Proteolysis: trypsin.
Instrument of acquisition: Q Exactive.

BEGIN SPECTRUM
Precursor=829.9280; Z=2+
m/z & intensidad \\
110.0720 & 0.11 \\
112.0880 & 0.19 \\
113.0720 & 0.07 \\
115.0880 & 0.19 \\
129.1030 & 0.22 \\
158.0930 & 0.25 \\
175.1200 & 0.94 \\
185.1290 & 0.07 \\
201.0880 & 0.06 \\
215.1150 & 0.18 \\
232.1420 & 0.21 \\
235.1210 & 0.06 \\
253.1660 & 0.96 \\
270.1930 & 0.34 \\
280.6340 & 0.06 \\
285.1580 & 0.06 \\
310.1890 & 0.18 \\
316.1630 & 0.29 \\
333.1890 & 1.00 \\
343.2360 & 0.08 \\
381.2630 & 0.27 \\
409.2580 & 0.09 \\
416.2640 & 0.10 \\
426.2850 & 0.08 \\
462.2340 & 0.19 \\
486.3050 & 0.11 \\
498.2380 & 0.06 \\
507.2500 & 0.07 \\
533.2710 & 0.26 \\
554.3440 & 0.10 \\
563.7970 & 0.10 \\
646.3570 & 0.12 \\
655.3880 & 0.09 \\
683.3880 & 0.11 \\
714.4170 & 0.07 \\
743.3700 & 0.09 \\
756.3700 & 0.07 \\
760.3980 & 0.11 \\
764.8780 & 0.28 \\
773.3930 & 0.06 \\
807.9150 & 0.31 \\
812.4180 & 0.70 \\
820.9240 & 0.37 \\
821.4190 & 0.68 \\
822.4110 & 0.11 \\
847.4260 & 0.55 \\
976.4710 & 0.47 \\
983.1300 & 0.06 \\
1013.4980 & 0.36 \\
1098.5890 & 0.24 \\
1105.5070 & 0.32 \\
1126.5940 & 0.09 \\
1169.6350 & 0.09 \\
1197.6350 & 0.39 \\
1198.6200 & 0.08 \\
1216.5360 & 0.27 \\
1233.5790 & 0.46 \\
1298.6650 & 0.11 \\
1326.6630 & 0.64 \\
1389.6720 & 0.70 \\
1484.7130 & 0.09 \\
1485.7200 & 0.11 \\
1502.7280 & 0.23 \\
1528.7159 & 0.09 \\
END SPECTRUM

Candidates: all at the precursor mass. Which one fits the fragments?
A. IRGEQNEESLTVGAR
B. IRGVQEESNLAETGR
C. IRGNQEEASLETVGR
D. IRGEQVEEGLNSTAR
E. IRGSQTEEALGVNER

(B)
Count of matched b and y ions: 5 for A, 24 for B, 6 for C, 9 for D and 5 for E.

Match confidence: 99%
Fragment assignments: {"112.0880": "Imm-R-NH3", "158.0930": "y1-NH3", "175.1200": "y1", "185.1290": "internal LA", "201.0880": "internal AE", "215.1150": "y2-NH3", "232.1420": "y2", "253.1660": "b2-NH3", "270.1930": "b2", "285.1580": "internal GVQ", "310.1890": "b3-NH3", "316.1630": "y3-NH3", "333.1890": "y3", "409.2580": "b4-NH3", "426.2850": "b4", "462.2340": "y4", "507.2500": "b9 2+", "533.2710": "y5", "554.3440": "b5", "563.7970": "b10 2+", "646.3570": "y6", "655.3880": "a6", "683.3880": "b6", "743.3700": "y7-NH3", "760.3980": "y7", "764.8780": "y14-NH3 2+", "773.3930": "y14 2+", "812.4180": "b7", "820.9240": "prec-H2O 2+", "821.4190": "prec-NH3 2+", "847.4260": "y8", "976.4710": "y9", "1013.4980": "b9", "1098.5890": "a10", "1105.5070": "y10", "1126.5940": "b10", "1169.6350": "a11", "1197.6350": "b11", "1216.5360": "y11-NH3", "1233.5790": "y11", "1326.6630": "b12", "1389.6720": "y13", "1528.7159": "y14-NH3"}